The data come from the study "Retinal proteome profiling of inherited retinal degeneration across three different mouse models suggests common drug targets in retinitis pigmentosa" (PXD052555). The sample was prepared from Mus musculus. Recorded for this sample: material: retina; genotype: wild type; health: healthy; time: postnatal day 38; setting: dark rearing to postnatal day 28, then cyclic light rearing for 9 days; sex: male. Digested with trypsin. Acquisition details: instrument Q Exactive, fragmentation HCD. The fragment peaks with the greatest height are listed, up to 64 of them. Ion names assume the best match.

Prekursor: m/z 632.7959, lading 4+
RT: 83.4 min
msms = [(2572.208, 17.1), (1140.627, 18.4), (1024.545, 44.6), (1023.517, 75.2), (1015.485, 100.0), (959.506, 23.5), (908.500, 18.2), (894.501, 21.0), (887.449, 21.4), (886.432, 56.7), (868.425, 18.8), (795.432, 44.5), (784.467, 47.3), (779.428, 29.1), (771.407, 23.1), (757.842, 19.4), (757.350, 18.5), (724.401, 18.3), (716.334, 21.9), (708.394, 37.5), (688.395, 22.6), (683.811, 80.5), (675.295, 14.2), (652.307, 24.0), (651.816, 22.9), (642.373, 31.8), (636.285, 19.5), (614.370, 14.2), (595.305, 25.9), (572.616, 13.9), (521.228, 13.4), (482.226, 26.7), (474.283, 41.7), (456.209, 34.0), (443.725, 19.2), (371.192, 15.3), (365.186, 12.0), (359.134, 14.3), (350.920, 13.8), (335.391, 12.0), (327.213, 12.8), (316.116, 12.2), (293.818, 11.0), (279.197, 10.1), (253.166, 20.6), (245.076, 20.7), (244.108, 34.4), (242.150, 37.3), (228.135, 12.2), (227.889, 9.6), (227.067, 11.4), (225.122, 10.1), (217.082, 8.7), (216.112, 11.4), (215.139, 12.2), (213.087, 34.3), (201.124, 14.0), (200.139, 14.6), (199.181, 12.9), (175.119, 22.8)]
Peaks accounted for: {"365.186": "y3", "521.228": "y9^2", "683.811": "y12^2", "456.209": "y12^3", "757.350": "y13^2", "327.213": "b2", "474.283": "b3", "642.373": "b5", "771.407": "b6", "886.432": "b7", "443.725": "b7^2", "1015.485": "b8", "200.139": "y2-18", "201.124": "y2-17", "651.816": "y12-64^2", "675.295": "y12-17^2", "868.425": "b7-18", "316.116": "internal AED"}
Interpretation: (cam)-LRFPAEDEFPDLSSHNNHM(ox)AK
How sure: about even, 40%